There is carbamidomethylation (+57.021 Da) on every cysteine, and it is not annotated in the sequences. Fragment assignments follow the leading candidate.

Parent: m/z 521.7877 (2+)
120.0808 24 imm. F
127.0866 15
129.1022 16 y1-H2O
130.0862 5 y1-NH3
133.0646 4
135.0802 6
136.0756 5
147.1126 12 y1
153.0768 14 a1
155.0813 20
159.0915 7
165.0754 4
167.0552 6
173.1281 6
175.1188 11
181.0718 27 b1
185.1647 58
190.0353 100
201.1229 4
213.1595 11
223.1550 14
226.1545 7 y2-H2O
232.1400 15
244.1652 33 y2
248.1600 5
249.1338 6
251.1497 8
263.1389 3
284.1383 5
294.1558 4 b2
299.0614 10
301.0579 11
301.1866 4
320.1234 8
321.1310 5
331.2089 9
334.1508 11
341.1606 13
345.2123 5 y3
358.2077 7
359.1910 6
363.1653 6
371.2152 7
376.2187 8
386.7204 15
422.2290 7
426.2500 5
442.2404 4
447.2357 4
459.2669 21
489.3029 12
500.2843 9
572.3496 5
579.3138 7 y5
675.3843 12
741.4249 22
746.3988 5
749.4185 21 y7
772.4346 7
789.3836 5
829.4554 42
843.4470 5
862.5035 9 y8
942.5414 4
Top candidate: (carb)-HIGISFTPK
Est. probability: 90%
Could also be: none
Modifications: carbamylation on the N-terminus; Elemental formula: C48H75N13O13; Calculated mass: 1041.5607 Da; Precursor mass error: +0.1 ppm; Matched intensity: 24%; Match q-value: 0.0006; From protein: Filamin-C (FLNC, Q14315); Position in protein: 2000-2008; Organism: Homo sapiens

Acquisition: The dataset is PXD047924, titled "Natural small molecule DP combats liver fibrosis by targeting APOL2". The specimen is from Homo sapiens. The study sought the direct protein target of the anti-fibrotic natural diterpenoid DP in the human hepatic stellate cell line LX-2. A photoaffinity probe (DP-PT) was used for labeling in live cells (in situ) or in cell lysates (in vitro), with probe versus no-probe control and probe versus probe plus excess DP competition. Proteolytic enzyme: trypsin. Instrument and fragmentation method: Q Exactive, HCD.